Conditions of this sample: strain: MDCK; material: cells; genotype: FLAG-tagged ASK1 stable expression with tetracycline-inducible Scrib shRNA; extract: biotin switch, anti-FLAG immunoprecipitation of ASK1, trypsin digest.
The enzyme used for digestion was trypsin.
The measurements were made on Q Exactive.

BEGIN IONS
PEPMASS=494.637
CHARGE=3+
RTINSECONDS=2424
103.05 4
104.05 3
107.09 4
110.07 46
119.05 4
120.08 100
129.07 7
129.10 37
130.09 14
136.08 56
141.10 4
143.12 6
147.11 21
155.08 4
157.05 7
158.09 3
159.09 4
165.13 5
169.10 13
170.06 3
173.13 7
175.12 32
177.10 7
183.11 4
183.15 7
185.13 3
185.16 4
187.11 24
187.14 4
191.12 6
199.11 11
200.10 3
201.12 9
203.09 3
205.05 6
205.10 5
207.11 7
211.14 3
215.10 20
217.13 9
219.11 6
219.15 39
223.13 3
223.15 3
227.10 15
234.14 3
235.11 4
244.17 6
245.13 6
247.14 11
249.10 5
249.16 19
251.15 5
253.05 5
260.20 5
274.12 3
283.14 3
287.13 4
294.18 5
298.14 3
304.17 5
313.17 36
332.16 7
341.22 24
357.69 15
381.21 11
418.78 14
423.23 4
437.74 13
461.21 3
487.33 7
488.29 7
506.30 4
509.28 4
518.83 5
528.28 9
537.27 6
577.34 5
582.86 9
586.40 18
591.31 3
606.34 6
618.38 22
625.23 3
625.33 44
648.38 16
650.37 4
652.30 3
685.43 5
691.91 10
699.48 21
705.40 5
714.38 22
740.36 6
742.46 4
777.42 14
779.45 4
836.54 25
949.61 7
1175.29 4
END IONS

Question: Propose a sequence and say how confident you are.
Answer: VFAGASLHLVALKR 99%

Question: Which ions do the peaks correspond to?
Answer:
- y1, 175.12
- y4, 487.33
- y5, 586.40
- y6, 699.48
- y7, 836.54
- y7++, 418.78
- y9++, 518.83
- y11++, 582.86
- y12++, 618.38
- y13++, 691.91
- b2, 247.14
- y1-NH3, 158.09
- a2, 219.15
- AGA internal, 200.10
- AGAS internal, 287.13
- H immonium, 110.07
- F immonium, 120.08

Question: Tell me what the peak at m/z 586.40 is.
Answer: The identity of the m/z 586.40 peak is y5: the last 5 residues (VALKR), charge 1+.

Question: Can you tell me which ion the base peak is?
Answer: m/z 120.08 is labelled F immonium, which refers to the immonium ion of phenylalanine.